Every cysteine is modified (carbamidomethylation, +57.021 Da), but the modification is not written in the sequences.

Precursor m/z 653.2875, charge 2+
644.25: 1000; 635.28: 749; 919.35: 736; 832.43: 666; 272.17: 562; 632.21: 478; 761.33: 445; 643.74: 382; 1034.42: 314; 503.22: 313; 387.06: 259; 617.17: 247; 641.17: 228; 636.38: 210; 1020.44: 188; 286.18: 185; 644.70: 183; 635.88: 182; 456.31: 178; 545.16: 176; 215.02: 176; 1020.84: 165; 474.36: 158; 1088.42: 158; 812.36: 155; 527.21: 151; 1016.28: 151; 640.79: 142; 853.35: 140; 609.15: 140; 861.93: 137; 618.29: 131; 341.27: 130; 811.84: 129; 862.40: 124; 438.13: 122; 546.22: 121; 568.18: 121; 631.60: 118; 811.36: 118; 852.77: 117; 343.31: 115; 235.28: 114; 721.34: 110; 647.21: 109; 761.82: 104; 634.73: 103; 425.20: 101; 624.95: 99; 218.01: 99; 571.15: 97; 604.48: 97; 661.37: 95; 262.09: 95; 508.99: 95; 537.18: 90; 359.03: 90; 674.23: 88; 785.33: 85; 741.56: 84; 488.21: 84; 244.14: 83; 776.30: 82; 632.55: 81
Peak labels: {"272.17": "y_2", "343.31": "y_3", "503.22": "y_4", "632.21": "y_5", "761.33": "y_6", "832.43": "y_7", "919.35": "y_8", "1020.44": "y_9", "215.02": "b_2", "286.18": "b_3", "387.06": "b_4", "474.36": "b_5", "545.16": "b_6", "674.23": "b_7", "1034.42": "b_10", "456.31": "b_5-H2O", "527.21": "b_6-H2O", "785.33": "b_8-H2O", "644.25": "precursor-H2O 2+"}
Putative IDs:
  VDATSAEECAPR (prob. 99%)
Mods: only the fixed ones | Mass error: -4.8 ppm | Bond coverage: 9 of 11 | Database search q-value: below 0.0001 | Observed mass: 1304.560 Da | Residues the ladder does not order: V1-D2, P11-R12

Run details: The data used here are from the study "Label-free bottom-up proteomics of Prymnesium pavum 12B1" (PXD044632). In terms of species, the sample is from Prymnesium parvum. Protein cleavage by trypsin. How were the spectra acquired? On Orbitrap Fusion, using CID. Fragment masses are of low resolution, good to about 0.5 m/z.